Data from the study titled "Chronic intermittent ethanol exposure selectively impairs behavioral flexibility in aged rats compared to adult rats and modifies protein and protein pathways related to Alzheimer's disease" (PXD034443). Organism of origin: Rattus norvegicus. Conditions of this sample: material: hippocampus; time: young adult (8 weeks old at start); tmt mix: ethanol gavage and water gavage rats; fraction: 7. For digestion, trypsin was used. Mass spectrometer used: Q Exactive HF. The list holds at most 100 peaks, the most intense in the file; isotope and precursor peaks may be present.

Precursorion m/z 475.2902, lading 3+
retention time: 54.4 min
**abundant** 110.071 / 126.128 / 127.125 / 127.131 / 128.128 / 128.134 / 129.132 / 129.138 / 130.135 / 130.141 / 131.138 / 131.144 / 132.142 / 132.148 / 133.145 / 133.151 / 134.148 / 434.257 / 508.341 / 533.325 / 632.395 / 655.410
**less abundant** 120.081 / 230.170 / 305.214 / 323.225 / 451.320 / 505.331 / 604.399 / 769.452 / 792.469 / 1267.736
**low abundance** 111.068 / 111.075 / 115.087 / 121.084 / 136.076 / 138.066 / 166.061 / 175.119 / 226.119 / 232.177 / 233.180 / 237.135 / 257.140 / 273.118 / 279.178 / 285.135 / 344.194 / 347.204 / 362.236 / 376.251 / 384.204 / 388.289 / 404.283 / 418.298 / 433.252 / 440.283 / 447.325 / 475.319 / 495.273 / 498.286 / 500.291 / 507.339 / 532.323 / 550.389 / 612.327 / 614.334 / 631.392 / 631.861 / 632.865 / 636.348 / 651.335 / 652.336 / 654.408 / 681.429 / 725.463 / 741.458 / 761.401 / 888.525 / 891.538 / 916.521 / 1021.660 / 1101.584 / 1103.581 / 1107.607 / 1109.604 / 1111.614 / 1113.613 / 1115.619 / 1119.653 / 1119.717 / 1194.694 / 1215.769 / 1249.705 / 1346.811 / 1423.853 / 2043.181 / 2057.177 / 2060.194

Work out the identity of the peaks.
451.320 -> y1 +K(tmtpro); 508.341 -> y2 +G; 655.410 -> y3 +F; 792.469 -> y4 +H; 891.538 -> y5 +V; 434.257 -> b1 +(tmtpro)-E; 533.325 -> b2 +V; 632.395 -> b3 +V; 769.452 -> b4 +H; 916.521 -> b5 +F; 505.331 -> a2; 604.399 -> a3; 741.458 -> a4; 888.525 -> a5; 1423.853 -> precursor; 237.135 -> internal VH; 257.140 -> internal HF-CO; 285.135 -> internal HF; 384.204 -> internal VHF; 110.071 -> immonium H; 120.081 -> immonium F; 305.214 -> intact tag; 126.128 -> reporter ion; 127.125 -> reporter ion; 127.131 -> reporter ion; 128.128 -> reporter ion; 128.134 -> reporter ion; 129.132 -> reporter ion; 129.138 -> reporter ion; 130.135 -> reporter ion; 130.141 -> reporter ion; 131.138 -> reporter ion; 131.144 -> reporter ion; 132.142 -> reporter ion; 132.148 -> reporter ion; 133.145 -> reporter ion; 133.151 -> reporter ion; 134.148 -> reporter ion; 111.075 -> immonium H M+1; 121.084 -> immonium F M+1

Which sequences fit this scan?
(tmtpro)-EVVHFGK(tmtpro)
Confidence in the match: near certain, 99%

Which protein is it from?
Reelin (Reln, P58751), residues 2092 to 2098.